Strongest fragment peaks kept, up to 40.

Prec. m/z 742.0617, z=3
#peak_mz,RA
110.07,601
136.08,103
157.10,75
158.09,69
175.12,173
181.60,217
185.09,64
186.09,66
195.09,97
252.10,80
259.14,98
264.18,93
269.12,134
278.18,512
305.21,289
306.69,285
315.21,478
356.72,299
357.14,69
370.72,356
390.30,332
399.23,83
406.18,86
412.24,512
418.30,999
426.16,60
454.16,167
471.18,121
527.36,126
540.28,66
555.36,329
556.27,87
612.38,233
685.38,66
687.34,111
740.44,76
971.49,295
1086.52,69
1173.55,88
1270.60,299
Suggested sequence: (tmtpro)-IHGQTIPSDGNIFTYTR
Probability: 99%
Mods: a TMTpro tag on the N-terminus | Theoretical neutral mass: 2223.1609 Da | Precursor mass error: +1.1 ppm | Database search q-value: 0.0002 | Species: Mus musculus
Labelled peaks: immonium H 110.07; immonium Y 136.08; int PS-CO 157.10; y1-NH3 158.09; y1 175.12; int PS 185.09; int GQ 186.09; int HG 195.09; y2-NH3 259.14; b2++ 278.18; tag ion 305.21; b3++ 306.69; int PSDG 357.14; b4++ 370.72; a1 390.30; b5-H2O++ 412.24; b1 418.30; int PSDGN 471.18; a2 527.36; y4 540.28; b2 555.36; b3 612.38; y5 687.34; b4 740.44; y8 971.49; y9 1086.52; y10 1173.55; y11 1270.60

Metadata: The sample comes from Mus musculus. Peptides were generated by digestion with trypsin. Note that the data were acquired on Orbitrap Eclipse with HCD fragmentation.